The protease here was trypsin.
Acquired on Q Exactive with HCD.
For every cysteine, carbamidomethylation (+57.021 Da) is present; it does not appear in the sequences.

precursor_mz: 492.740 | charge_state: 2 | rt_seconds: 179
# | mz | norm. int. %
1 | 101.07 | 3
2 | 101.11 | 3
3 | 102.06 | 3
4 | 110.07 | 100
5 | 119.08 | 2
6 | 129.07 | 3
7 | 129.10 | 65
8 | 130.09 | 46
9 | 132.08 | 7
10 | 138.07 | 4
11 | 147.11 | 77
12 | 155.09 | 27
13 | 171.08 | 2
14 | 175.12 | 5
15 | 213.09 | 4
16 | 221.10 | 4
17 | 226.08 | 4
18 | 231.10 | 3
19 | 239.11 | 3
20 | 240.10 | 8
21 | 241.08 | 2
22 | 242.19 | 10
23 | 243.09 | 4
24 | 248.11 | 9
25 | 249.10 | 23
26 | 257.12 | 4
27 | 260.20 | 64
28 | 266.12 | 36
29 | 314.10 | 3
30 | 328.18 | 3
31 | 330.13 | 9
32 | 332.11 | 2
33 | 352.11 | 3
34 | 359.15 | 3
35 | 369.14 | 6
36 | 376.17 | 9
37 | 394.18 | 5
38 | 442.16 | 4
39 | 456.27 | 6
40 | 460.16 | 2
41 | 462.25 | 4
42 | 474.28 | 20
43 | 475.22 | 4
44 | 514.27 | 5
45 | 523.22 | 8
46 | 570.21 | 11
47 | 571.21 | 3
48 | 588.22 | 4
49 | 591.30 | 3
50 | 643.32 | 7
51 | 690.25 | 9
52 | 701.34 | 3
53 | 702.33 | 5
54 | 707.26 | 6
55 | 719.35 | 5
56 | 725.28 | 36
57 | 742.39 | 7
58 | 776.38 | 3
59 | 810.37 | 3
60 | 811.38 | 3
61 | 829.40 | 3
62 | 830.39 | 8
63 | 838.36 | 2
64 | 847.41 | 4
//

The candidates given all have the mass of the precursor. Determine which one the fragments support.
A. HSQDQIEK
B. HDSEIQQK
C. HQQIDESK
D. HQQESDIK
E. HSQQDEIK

The answer is D.

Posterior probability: 0.99
Peak assignments: 147.11: y1, 260.20: y2, 462.25: y4, 591.30: y5, 719.35: y6, 847.41: y7, 266.12: b2, 394.18: b3, 523.22: b4, 725.28: b6, 838.36: b7, 129.10: y1-H2O, 130.09: y1-NH3, 242.19: y2-H2O, 701.34: y6-H2O, 702.33: y6-NH3, 829.40: y7-H2O, 830.39: y7-NH3, 248.11: b2-H2O, 249.10: b2-NH3, 376.17: b3-H2O, 707.26: b6-H2O, 810.37: a7, 257.12: int(QQ), 314.10: int(ESD-H2O), 332.11: int(ESD), 460.16: int(QESD), 101.07: immonium Q, 101.11: immonium K, 102.06: immonium E, 110.07: immonium H